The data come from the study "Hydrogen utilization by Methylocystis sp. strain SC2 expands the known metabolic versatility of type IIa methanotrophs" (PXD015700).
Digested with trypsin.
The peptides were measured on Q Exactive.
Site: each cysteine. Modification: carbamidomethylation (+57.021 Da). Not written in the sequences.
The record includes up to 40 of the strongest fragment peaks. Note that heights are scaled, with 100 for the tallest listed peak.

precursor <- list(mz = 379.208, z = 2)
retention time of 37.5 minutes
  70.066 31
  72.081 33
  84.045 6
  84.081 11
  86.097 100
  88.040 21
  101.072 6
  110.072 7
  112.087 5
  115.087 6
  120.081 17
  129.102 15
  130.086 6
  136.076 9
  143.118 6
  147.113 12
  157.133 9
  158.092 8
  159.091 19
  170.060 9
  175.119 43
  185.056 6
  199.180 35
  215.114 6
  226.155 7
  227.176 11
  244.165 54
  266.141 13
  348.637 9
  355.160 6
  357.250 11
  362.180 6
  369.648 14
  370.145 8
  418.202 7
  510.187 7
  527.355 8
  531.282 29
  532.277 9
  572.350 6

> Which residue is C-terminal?
K = lysine.

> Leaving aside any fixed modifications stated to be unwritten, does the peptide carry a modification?
No, none to report.

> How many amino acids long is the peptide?
Residues: 7.

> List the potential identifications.
DDGIIPK [high, 99%]

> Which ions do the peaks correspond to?
- P immonium, 70.066
- K-NH3 immonium, 84.081
- L/I immonium, 86.097
- a1, 88.040
- y1-H2O, 129.102
- y1-NH3, 130.086
- y1, 147.113
- y2-H2O, 226.155
- y2, 244.165
- y3, 357.250
- y5, 527.355

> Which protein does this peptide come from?
PAS domain-containing protein (F7D13_06455, A0ABX6EGI6, Methylocystis rosea), residues 7 to 13 (shared; other genes: 1).

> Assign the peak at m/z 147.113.
m/z 147.113 is due to y1, that is, the last residue (K), charge 1+.

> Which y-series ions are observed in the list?
y1, y2, y3 and y5.